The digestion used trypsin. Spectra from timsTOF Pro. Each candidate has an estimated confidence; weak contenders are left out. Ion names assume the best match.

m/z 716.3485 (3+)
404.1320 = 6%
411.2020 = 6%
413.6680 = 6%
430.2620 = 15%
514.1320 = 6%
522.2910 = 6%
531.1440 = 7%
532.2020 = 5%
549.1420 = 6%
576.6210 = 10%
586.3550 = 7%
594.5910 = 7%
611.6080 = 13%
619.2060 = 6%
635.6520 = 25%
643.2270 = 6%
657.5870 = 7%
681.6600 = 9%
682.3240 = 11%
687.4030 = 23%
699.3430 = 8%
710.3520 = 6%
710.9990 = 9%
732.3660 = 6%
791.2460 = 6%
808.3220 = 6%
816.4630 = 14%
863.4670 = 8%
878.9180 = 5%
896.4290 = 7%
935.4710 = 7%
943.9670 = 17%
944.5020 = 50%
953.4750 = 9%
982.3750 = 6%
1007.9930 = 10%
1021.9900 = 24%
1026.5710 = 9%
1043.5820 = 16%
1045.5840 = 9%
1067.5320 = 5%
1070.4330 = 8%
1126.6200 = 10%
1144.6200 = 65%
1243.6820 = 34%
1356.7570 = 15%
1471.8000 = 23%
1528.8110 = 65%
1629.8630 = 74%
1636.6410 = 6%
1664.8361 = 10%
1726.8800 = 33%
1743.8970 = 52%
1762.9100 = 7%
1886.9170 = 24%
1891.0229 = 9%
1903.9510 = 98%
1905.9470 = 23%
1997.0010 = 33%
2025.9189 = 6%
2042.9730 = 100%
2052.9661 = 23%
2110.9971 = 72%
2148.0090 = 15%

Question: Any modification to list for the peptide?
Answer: Yes, carbamidomethylation on C3.

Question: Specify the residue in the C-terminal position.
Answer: Residue: lysine (K).

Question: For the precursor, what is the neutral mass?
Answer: (m/z − 1.00728) × 3 = 2146.024 Da.

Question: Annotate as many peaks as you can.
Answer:
ion	m/z
y4	430.2620
y5	586.3550
y6	687.4030
y7	816.4630
y8	944.5020
y9	1043.5820
y9^2	522.2910
y10	1144.6200
y11	1243.6820
y12	1356.7570
y13	1471.8000
y14	1528.8110
y15	1629.8630
y16	1743.8970
y17	1903.9510
b5	619.2060
b7	791.2460
y9-NH3	1026.5710
y10-H2O	1126.6200
y16-NH3	1726.8800
y16-H2O^2	863.4670
y17-NH3	1886.9170
y17-NH3^2	943.9670
y18-H2O^2	1007.9930
parent-H2O^3	710.3520

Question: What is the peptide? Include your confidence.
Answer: NEC(cam)NTGDLVTVQETRPVSK - secure